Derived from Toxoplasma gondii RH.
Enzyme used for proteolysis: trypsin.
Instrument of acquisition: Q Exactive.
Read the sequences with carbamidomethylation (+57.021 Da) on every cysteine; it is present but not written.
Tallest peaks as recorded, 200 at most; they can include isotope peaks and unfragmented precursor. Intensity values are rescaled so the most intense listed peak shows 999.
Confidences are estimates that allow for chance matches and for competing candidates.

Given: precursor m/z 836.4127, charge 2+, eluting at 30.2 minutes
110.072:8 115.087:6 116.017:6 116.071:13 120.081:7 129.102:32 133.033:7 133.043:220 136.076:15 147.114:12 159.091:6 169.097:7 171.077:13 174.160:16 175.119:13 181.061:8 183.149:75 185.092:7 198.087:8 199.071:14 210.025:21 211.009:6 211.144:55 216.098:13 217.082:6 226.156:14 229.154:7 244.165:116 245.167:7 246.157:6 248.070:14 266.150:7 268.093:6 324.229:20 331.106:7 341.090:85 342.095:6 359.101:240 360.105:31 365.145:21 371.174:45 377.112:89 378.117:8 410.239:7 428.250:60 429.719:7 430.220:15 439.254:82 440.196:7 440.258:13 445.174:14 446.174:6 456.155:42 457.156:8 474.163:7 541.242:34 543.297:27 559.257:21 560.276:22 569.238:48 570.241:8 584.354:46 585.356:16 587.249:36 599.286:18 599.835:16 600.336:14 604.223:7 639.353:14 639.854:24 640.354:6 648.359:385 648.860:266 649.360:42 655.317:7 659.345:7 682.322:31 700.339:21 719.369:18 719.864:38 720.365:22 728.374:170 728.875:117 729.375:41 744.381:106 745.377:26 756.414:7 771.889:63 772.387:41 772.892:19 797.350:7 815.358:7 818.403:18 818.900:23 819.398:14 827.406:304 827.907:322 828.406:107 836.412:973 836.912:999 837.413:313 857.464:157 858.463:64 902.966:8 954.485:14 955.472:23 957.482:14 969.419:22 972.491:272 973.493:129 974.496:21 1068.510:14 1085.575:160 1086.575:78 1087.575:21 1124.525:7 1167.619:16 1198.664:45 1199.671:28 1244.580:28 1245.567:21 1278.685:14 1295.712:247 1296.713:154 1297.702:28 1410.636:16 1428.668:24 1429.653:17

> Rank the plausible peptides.
  ESCPLLDICRPSPK, 0.99

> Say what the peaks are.
836.912 parent(2+)+i, 836.412 parent(2+), 648.359 y11(2+), 827.907 parent-18(2+)+i, 837.413 parent(2+)+2i, 827.406 parent-18(2+), 972.491 y8, 648.860 y11(2+)+i, 1295.712 y11, 359.101 b3-18, 133.043 immonium C(cam), 728.374 y12(2+), 1085.575 y9, 857.464 y7, 1296.713 y11+i, 973.493 y8+i, 728.875 y12(2+)+i, 244.165 y2, 828.406 parent-18(2+)+2i, 744.381 y6, 377.112 b3, 439.254 int. PLLD, 1086.575 y9+i, 183.149 int. PL-28, 858.463 y7+i, 771.889 y13(2+), 428.250 y4, 211.144 int. PL, 569.238 b5-18, 584.354 y5, 1198.664 y10, 371.174 int. CPL, 456.155 b4-18, 649.360 y11(2+)+2i, 772.387 y13(2+)+i, 729.375 y12(2+)+2i, 719.864 y12-17(2+), 587.249 b5, 129.102 y1-18, 360.105 b3-18+i, 682.322 b6-18, 1244.580 b10, 1199.671 y10+i, 543.297 y9(2+), 639.854 y11-17(2+), 1428.668 b12, 955.472 y8-17, 720.365 y12-17(2+)+i, 1087.575 y9+2i, 974.496 y8+2i, 700.339 b6, 559.257 a5, 324.229 int. PLL, 772.892 y13(2+)+2i, 719.369 y12-18(2+), 599.835 y10(2+), 585.356 y5+i, 1410.636 b12-18, 430.220 int. ICR, 639.353 y11-18(2+), 1278.685 y11-17, 199.071 b2-18, 248.070 int. SC, 226.156 y2-18, 954.485 y8-18, 600.336 y10(2+)+i, 440.258 int. PLLD+i, 147.114 y1, 378.117 b3+i, 457.156 b4-18+i, 570.241 b5-18+i, 815.358 b7, 797.350 b7-18, 185.092 int. PS, 474.163 b4, 245.167 y2+i, 410.239 y4-18, 640.354 y11-17(2+)+i, 217.082 b2

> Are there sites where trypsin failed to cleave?
No, none.

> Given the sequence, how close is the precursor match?
Using the theoretical m/z of 836.4133, one obtains an error of -0.7 ppm.